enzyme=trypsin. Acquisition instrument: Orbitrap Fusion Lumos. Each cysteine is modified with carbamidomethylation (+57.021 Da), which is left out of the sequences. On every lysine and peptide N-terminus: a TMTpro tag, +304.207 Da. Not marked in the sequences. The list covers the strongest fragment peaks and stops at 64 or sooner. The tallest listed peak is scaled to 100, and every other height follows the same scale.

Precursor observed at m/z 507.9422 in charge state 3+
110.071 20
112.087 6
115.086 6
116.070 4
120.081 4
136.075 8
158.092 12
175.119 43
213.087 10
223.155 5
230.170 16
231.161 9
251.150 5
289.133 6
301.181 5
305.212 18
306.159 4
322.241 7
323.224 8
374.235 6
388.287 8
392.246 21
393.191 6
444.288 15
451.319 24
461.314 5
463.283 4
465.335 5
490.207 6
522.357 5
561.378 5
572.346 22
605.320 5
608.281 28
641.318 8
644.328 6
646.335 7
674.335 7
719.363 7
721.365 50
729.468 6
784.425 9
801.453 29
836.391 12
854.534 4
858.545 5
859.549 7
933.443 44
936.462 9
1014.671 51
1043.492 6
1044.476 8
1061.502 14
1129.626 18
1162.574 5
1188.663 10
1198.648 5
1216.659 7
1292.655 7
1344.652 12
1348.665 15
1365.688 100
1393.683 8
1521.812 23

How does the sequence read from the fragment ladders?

Taking the precursor at m/z 507.9422 with its charge of 3+, we get a neutral mass of 1520.805 Da.

The y-ion series, read from the C-terminus, with a start of 19.018 (water plus a proton):
y1 175.119: +156.101 = R
y2 306.159: +131.040 = M
y3 393.191: +87.032 = S
y5 608.281: +215.090 = a gap that could be N + T, or Q + S
y6 721.365: +113.084 = L/I
y7 836.391: +115.026 = D
y8 933.443: +97.052 = P
y9 1061.502: +128.059 = Q
From: last y ion; to: whole peptide (MH+); difference: 460.31 = R with the terminal +304.21

b series from the N-terminal end, starting value H+ (1.007):
b1 461.314: +460.307 = R with the terminal +304.21
b? 801.453: +340.139 = a gap that this step does not resolve
b? 1129.626: +328.173 = a gap that this step does not resolve
b? 1216.659: +87.033 = S
Final b -> MH+ less water: 287.14 = a gap that could be M + R, or T + W

Reading, N- to C-terminus: RQPDL[215.090]SMR (unresolved stretches are given as masses). Read L as L or I.

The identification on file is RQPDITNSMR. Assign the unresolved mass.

TN accounts for the 215.090 gap (calc. 215.091).
Peptide mass: 1520.805 Da (calculated).

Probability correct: 99%
What each peak is: y(1) at 175.119; y(2) at 306.159; y(3) at 393.191; y(5) at 608.281; y(6) at 721.365; y(7) at 836.391; y(8) at 933.443; y(9) at 1061.502; b(1) at 461.314; b(1) 2+ at 231.161; b(4) at 801.453; b(7) at 1129.626; b(8) at 1216.659; y(1)-NH3 at 158.092; y(2)-NH3 at 289.133; y(4)-NH3 at 490.207; y(9)-H2O at 1043.492; y(9)-NH3 at 1044.476; b(2)-NH3 at 572.346; b(4)-NH3 at 784.425; b(8)-H2O at 1198.648; a(2) at 561.378; a(8) at 1188.663; precursor at 1521.812; int(PD) at 213.087; R-NH3 immonium at 112.087; tag ion at 305.212